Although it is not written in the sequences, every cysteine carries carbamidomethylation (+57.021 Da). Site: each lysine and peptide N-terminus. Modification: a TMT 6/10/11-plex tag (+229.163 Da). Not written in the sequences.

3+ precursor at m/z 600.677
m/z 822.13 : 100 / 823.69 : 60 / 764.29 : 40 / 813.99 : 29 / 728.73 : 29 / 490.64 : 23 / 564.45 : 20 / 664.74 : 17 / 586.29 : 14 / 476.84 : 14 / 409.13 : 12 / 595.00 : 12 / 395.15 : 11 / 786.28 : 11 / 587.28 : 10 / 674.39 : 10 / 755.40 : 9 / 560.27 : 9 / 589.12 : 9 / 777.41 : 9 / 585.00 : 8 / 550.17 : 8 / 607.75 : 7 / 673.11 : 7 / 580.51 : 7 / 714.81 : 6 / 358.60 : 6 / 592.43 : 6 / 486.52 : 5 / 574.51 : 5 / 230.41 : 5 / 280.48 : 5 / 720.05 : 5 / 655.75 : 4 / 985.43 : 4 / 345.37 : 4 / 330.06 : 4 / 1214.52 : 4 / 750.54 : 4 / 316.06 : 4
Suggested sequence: KAGTYFSNQAVR
Estimated confidence: high, 99%
Modified residues: only the fixed ones; Molecular formula: C75[13C]8H132N20[15N]2O22; Calculated mass: 1799.0096 Da; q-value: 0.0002; Protein: Protein RRP5 homolog (PDCD11, Q14690); Residues: 317-328; Order taken from the database: K1-T4, S7-N8, V11-R12
Assignments: y3 (345.37), y6 (674.39), b4^2 (409.13), b5^2 (490.64), b8^2 (664.74), b9^2 (728.73), b10^2 (764.29), b10-NH3^2 or b10-H2O^2 (755.40), precursor-H2O^3 (595.00)

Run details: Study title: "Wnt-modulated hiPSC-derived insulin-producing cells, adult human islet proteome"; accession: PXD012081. Sample organism: Homo sapiens. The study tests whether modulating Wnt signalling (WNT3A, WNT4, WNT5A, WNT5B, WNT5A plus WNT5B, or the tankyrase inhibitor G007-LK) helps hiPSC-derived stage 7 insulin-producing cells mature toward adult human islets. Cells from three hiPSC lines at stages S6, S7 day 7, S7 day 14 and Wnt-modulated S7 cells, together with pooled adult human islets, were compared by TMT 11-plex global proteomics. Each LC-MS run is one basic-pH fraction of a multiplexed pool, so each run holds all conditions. Recorded for this sample: run type: fraction series; material: hiPSC-derived pancreatic endocrine cells and adult pancreatic islets (mixed in TMT pool); extract: basic pH reversed-phase peptide fraction. Digestion enzyme: trypsin. Acquired on Orbitrap Fusion with CID. Fragment tolerance: 0.5 m/z.